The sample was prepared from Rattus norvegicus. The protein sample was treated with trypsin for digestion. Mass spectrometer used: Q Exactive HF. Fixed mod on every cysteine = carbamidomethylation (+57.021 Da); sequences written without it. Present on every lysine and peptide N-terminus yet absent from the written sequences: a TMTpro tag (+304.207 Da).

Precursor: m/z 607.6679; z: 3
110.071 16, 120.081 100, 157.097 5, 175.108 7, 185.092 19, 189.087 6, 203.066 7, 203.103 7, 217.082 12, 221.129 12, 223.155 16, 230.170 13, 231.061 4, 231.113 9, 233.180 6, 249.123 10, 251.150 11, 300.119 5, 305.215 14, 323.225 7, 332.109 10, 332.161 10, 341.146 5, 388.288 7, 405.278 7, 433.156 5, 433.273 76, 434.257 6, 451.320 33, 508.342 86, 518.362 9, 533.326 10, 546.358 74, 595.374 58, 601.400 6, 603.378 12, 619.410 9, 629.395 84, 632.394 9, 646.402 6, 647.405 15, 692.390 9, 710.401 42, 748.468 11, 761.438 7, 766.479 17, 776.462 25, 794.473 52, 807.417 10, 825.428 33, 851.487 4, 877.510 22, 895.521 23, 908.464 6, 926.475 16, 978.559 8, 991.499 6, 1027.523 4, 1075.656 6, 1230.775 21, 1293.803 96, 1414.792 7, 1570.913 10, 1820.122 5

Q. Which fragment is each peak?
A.
* 451.320 = y1
* 508.342 = y2
* 595.374 = y3
* 710.401 = y4
* 825.428 = y5
* 926.475 = y6
* 1027.523 = y7
* 433.273 = b1
* 546.358 = b2
* 647.405 = b3
* 794.473 = b4
* 895.521 = b5
* 692.390 = y4-H2O
* 807.417 = y5-H2O
* 908.464 = y6-H2O
* 629.395 = b3-H2O
* 776.462 = b4-H2O
* 877.510 = b5-H2O
* 978.559 = b6-H2O
* 405.278 = a1
* 518.362 = a2
* 619.410 = a3
* 766.479 = a4
* 175.108 = internal TT-CO
* 185.092 = internal TT-H2O
* 189.087 = internal TD-CO
* 203.066 = internal DS
* 203.103 = internal TT
* 217.082 = internal TD
* 221.129 = internal TF-CO
* 231.061 = internal DD
* 231.113 = internal TF-H2O
* 249.123 = internal TF
* 332.109 = internal TDD
* 433.156 = internal TTDD
* 120.081 = imm F
* 305.215 = intact tag

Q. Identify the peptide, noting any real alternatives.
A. QLTFTTDDSGK (very strong, 99%)

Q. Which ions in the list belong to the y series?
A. y1, y2, y3, y4, y5, y6 and y7.

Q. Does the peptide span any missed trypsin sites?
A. There are none.